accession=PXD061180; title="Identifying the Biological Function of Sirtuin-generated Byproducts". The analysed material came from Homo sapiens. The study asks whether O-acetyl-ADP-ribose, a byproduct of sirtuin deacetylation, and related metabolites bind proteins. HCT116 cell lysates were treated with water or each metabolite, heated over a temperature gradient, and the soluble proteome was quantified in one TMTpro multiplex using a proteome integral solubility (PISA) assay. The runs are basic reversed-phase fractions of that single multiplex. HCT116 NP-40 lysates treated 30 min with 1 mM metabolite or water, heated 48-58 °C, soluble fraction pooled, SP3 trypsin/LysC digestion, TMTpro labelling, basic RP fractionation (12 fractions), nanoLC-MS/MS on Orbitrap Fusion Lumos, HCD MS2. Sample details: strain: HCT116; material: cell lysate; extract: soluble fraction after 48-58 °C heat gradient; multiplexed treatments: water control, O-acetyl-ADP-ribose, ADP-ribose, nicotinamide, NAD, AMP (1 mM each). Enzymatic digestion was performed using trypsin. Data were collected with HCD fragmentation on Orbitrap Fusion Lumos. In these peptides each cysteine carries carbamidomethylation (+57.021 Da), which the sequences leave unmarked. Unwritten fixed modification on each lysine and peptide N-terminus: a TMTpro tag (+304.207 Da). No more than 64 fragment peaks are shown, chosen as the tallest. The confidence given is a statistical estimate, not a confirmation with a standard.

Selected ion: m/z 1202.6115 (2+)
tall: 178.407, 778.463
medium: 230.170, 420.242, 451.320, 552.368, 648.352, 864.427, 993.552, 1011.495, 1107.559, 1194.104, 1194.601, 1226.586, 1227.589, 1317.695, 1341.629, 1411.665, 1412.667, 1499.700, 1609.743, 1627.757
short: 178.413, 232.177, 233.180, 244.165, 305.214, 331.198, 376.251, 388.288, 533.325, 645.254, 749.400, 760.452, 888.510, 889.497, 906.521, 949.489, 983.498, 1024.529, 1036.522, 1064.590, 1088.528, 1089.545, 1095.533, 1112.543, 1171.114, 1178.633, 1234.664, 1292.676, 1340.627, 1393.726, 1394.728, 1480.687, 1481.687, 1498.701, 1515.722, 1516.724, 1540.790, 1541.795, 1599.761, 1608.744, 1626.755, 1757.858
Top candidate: DLDTDFTNNASQPETK
Est. probability: 0.99
PTMs: only the fixed ones
Molecular formula: C90[13C]14H164N22[15N]4O38
Calculated mass: 2403.2051 Da
Matched intensity: 72%
Backbone bonds with an ion: 14 of 15
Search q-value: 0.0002
Protein: Carboxypeptidase D (CPD, O75976)
Observed mass: 2403.208 Da
Order taken from the database: P13-E14
Fragment annotation: {"cleaved tag": 305.214, "b1": 420.242, "y1": 451.320, "b2": 533.325, "y2": 552.368, "b3": 648.352, "b4": 749.400, "y4-H2O": 760.452, "y4": 778.463, "b5": 864.427, "y5-H2O": 888.510, "y5-NH3": 889.497, "y5": 906.521, "a6": 983.498, "y6": 993.552, "b6": 1011.495, "y7": 1064.590, "b7": 1112.543, "y8": 1178.633, "precursor-NH3^2": 1194.104, "precursor-NH3^2 13C": 1194.601, "b8": 1226.586, "b8 13C": 1227.589, "y9": 1292.676, "b9": 1340.627, "b9 13C": 1341.629, "y10": 1393.726, "y10 13C": 1394.728, "b10": 1411.665, "b10 13C": 1412.667, "b11-H2O": 1480.687, "b11-H2O 13C": 1481.687, "b11": 1498.701, "b11 13C": 1499.700, "y11": 1540.790, "b12-H2O": 1608.744, "b12-NH3": 1609.743, "b12": 1626.755}